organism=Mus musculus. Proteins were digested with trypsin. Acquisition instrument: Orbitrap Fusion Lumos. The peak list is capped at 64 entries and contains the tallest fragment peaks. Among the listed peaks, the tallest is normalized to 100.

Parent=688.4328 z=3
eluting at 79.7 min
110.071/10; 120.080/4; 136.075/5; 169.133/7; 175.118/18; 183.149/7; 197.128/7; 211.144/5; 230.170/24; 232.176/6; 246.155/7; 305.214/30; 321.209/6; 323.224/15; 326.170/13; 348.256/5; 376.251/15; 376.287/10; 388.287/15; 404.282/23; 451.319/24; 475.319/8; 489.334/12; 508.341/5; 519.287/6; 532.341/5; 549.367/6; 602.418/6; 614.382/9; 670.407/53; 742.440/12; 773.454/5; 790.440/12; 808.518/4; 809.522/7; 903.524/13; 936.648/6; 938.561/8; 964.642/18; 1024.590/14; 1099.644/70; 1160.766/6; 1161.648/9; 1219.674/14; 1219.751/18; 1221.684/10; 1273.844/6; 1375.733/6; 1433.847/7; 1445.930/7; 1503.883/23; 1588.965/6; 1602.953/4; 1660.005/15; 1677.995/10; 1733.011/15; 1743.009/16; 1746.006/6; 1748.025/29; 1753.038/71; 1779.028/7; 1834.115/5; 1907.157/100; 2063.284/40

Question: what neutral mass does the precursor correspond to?
The neutral mass is 2062.277 Da, from (m/z − 1.00728) × 3.

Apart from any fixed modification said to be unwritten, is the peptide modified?
Yes. Modification list: a TMTpro tag on the N-terminus and a TMTpro tag on K4.

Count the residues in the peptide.
Length: 15 residues.

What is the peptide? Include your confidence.
(tmtpro)-VAGK(tmtpro)PVLTAVSGVTR
Match confidence: secure, 99%
Not ruled out: none close

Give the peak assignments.
175.118: y(1) +R, 519.287: y(5), 790.440: y(8) +TAV, 903.524: y(9) +L, 1099.644: y(11) +PV, 1588.965: y(13) +GK(tmtpro), 1660.005: y(14) +A, 404.282: b(1) +(tmtpro)-V, 475.319: b(2) +A, 532.341: b(3) +G, 964.642: b(4) +K(tmtpro), 1160.766: b(6) +PV, 1273.844: b(7) +L, 1445.930: b(9) +TA, 376.287: a(1), 936.648: a(4), 2063.284: prec, 305.214: tag ion

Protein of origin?
Zinc finger CCCH domain-containing protein 11A (Zc3h11a, Q6NZF1), residues 574 to 588.